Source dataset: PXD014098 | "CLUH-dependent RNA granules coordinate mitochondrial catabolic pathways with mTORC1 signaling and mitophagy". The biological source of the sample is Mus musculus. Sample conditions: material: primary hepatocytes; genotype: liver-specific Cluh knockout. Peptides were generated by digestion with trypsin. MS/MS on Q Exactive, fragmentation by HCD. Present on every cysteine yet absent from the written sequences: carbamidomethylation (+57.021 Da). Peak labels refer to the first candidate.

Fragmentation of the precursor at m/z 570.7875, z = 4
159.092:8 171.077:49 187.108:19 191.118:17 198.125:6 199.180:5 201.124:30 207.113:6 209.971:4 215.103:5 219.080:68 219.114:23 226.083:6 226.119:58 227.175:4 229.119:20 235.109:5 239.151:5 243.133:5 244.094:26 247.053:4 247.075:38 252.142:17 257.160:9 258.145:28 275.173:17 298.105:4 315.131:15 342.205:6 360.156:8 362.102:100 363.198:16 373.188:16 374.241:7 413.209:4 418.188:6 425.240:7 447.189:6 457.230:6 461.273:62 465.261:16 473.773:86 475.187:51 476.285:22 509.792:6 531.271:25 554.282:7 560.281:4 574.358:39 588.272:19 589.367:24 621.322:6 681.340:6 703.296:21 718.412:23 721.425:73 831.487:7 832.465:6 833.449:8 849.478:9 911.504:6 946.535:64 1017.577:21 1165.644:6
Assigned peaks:
187.108 int. SV
191.118 int. AF-CO
198.125 int. PQ-CO
199.180 int. LI-CO
201.124 int. LS
215.103 int. DV
219.080 a2
219.114 int. AF
226.083 int. NE-H2O
226.119 int. PQ
227.175 int. LI
229.119 int. DL
244.094 int. NE
247.075 b2
257.160 y2-H2O
258.145 y2-NH3
275.173 y2
315.131 int. NEA
342.205 int. DLI
362.102 b3
373.188 int. PQF
374.241 y3
447.189 a4
457.230 int. DLID
461.273 y4
465.261 y8-NH3^2
473.773 y8^2
475.187 b4
574.358 y5
588.272 b5
703.296 b6
721.425 y6
832.465 y7-NH3
849.478 y7
946.535 y8
1017.577 y9
Possible identities:
#1 DMDLIDVNEAFAPQFLSVQK	0.99
PTMs: none
Calculated monoisotopic mass: 2279.1144 Da
Mass error: +2.9 ppm
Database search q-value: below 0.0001
Protein match: 3-ketoacyl-CoA thiolase, mitochondrial (Acaa2, Q8BWT1)
Position in protein: 313-332
Protein's organism: Mus musculus
Measured neutral mass: 2279.121 Da